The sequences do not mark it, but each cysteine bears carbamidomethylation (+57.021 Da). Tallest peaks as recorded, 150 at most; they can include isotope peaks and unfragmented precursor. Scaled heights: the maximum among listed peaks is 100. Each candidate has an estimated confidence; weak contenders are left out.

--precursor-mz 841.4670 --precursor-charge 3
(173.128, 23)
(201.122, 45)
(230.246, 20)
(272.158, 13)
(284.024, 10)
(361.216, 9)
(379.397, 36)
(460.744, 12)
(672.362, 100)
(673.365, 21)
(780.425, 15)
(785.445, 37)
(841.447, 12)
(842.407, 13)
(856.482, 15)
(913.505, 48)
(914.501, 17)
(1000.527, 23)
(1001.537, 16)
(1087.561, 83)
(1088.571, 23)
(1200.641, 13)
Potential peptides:
1. SLAPELAAQVAASLISSGALPSEALR (confidence 0.90)
Modifications: none | Monoisotopic mass: 2521.3752 Da | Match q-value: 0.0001 | Species: Toxoplasma gondii | Observed mass: 2521.379 Da | Residues whose order the peaks leave open: S1-L2, P4-L14, P21-R26
Fragment matches: 672.36 (y6) | 1087.56 (y11) | 913.51 (y9) | 201.12 (b2) | 785.45 (y7) | 1088.57 (y11 isotope) | 1000.53 (y10) | 173.13 (a2) | 673.37 (y6 isotope) | 914.50 (y9 isotope) | 1001.54 (y10 isotope) | 856.48 (y8) | 272.16 (b3) | 1200.64 (y12)

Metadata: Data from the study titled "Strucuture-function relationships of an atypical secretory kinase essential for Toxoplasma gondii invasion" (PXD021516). The specimen is from Toxoplasma gondii GT1. The peptides result from digestion with trypsin. These spectra were measured on Q Exactive Plus.